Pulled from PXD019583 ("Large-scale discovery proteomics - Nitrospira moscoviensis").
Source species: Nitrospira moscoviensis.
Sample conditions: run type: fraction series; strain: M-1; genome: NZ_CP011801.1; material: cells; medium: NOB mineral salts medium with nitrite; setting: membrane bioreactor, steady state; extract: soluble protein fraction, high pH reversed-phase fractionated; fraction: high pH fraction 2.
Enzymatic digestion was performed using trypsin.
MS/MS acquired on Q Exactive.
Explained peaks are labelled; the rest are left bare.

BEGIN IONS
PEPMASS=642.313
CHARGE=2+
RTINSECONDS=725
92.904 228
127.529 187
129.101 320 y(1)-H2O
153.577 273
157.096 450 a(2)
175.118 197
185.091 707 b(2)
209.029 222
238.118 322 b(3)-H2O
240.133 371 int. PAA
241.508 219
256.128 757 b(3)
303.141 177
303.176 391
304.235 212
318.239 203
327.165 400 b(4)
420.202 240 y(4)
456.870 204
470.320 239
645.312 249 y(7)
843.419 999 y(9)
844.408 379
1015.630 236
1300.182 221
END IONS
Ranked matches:
1) SPAANPTGPASGEK	good
Mods: none
Formula: C53H86N16O21
Explained intensity: 57%
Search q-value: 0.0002
Protein: Sulfatase-modifying factor enzyme-like domain-containing protein (NITMOv2_3784, A0A0K2GGU1)
Taxon: Nitrospira moscoviensis
Neutral mass: 1282.611 Da